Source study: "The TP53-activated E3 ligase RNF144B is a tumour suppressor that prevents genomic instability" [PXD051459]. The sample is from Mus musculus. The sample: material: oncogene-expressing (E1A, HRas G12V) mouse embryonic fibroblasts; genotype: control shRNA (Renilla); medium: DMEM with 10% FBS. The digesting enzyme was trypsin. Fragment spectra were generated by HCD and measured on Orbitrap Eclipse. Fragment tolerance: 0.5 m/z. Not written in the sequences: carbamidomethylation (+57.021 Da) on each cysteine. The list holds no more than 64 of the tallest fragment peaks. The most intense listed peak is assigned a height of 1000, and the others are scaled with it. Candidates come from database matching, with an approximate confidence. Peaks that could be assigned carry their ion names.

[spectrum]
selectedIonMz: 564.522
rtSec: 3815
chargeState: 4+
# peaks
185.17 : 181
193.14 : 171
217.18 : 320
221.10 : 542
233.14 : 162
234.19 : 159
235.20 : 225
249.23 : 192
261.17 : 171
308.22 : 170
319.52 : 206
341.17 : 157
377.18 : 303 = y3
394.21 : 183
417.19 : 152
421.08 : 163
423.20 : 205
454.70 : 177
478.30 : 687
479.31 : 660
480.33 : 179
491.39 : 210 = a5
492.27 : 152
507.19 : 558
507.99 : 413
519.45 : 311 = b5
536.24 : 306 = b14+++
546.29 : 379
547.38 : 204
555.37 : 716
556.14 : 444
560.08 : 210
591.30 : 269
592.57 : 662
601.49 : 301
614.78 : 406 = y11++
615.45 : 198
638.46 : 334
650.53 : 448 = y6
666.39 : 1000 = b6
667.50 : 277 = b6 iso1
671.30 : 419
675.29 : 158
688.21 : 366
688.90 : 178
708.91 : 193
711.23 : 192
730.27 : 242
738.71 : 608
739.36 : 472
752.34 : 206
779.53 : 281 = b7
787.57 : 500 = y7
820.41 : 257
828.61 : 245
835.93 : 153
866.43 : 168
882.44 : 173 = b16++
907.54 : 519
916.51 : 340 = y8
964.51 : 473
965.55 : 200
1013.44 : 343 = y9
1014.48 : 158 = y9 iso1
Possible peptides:
1. SR(me)GFGFITFTNPEHASDAMR | likely
Precursor neutral mass: 2254.059 Da